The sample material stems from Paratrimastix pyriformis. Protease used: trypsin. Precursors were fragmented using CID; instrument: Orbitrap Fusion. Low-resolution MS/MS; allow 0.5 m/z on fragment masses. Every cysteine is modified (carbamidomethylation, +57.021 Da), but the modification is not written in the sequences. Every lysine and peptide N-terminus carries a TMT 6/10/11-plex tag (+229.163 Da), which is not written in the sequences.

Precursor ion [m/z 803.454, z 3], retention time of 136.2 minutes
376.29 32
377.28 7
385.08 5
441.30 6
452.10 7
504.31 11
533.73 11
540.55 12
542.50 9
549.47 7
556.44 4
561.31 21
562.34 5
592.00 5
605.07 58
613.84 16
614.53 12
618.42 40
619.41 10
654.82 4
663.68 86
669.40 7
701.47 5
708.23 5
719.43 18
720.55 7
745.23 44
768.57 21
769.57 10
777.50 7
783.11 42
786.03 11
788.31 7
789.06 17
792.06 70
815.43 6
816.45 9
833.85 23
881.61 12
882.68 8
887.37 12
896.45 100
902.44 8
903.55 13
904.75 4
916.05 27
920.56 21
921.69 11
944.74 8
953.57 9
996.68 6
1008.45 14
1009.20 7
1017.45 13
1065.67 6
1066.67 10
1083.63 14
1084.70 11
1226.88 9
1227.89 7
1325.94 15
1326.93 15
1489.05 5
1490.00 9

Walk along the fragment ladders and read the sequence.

Since the precursor at m/z 803.454 has charge 3+, its neutral mass is 2407.340 Da.

y series, C-terminal end first, starting from the mass of water plus a proton (19.018):
y1 376.29: +357.27 = K(+229.16)
y2 504.31: +128.02 = Q
y3 561.31: +57.00 = G
y4 618.42: +57.11 = G
y5 719.43: +101.01 = T
y7 920.56: +201.13 = tentatively N + S, order unknown
y8 1083.63: +163.07 = Y
From the end of the y ladder to the whole peptide (MH+): 1324.72 = a gap, left open

b ladder, starting at 1.007 for a proton, read from the N-terminus:
b ion 556.44: +555.43 = maybe Y + Y, after taking off the terminal +229.16
b ion 669.40: +112.96 = L/I
b ion 768.57: +99.17 = V
b ion 881.61: +113.04 = L/I
b ion 996.68: +115.07 = D
b ion 1226.88: +230.20 = tentatively D + D, or E + T, or M + V, order unknown
b ion 1325.94: +99.06 = V
b ion 1489.05: +163.11 = Y

Combined: {555.43}LVLD{230.20}VY{201.13}TGGQK. These steps give only the mass of each gap. Any L could be I.

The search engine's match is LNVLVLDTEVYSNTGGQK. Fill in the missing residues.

Gap 555.43 -> [TMT6plex]-LNV (555.358)
Gap 230.20 -> TE (230.090)
Gap 201.13 -> SN (201.075)
Calculated mass 2407.336 Da; observed 2407.340 Da.

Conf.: very strong
Fragment assignments: 376.29 -> y1 | 377.28 -> y1 iso1 | 441.30 -> b6++ | 504.31 -> y2 | 542.50 -> y8++ | 556.44 -> b3 | 561.31 -> y3 | 562.34 -> y3 iso1 | 592.00 -> y9++ | 605.07 -> b9-H2O++ | 613.84 -> b9++ | 618.42 -> y4 | 619.41 -> y4 iso1 | 663.68 -> b10++ | 669.40 -> b4 | 701.47 -> y5-H2O | 719.43 -> y5 | 720.55 -> y5 iso1 | 745.23 -> b11++ | 768.57 -> b5 | 769.57 -> b5 iso1 | 815.43 -> y6-H2O | 816.45 -> y6-NH3 | 881.61 -> b6 | 882.68 -> b6 iso1 | 896.45 -> b14++ | 902.44 -> y7-H2O | 903.55 -> y7-NH3 | 920.56 -> y7 | 921.69 -> y7 iso1 | 996.68 -> b7 | 1017.45 -> b17++ | 1065.67 -> y8-H2O | 1066.67 -> y8-NH3 | 1083.63 -> y8 | 1084.70 -> y8 iso1 | 1226.88 -> b9 | 1227.89 -> b9 iso1 | 1325.94 -> b10 | 1326.93 -> b10 iso1 | 1489.05 -> b11